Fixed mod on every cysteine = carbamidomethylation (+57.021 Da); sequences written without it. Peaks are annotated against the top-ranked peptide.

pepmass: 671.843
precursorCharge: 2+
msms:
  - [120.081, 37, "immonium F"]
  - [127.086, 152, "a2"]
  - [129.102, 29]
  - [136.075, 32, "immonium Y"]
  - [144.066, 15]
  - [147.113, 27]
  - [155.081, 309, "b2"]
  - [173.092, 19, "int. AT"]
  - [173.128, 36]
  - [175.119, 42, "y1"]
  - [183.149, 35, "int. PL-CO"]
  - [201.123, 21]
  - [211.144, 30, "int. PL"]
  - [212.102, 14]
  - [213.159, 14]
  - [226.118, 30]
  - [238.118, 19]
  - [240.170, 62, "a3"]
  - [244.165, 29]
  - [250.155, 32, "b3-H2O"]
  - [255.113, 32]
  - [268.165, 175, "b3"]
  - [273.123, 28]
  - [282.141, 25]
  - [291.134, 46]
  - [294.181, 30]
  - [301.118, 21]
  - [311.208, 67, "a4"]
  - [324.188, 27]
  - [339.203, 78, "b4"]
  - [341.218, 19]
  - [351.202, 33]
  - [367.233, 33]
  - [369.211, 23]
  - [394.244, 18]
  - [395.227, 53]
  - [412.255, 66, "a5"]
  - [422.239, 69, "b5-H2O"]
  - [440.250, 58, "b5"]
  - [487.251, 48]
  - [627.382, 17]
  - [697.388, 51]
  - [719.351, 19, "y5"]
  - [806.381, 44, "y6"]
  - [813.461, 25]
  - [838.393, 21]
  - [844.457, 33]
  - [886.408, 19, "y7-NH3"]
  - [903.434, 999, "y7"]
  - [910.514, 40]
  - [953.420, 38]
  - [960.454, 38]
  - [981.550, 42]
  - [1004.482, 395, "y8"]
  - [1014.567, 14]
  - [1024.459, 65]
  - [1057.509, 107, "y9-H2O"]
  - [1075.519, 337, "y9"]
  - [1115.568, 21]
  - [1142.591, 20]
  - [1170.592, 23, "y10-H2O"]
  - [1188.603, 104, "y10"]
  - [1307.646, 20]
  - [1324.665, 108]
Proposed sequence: GPLATPSFAYYR - 0.99
PTMs: none
Elemental formula: C64H91N15O17
Share of listed intensity explained: 73%
Cleavages seen: 7 of 11
Observed mass: 1341.671 Da
Order taken from the database: G1-P2, F8-Y11

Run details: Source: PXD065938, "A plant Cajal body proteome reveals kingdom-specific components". Taxon: Nicotiana benthamiana. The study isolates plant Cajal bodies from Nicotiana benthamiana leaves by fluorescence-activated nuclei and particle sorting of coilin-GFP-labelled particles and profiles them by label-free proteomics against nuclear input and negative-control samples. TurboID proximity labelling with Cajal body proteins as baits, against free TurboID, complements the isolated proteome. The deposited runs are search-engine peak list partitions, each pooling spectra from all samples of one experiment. Sample details: material: leaf nuclear fractions and isolated Cajal bodies; extract: fluorescence-activated sorted nuclei and particles, crosslink reversed; method: label-free, Orbitrap Exploris 480, top20 HCD; pooled peak list. Protease for the digest: trypsin. Fragments with a clear isotope pattern were recalculated as singly charged ions.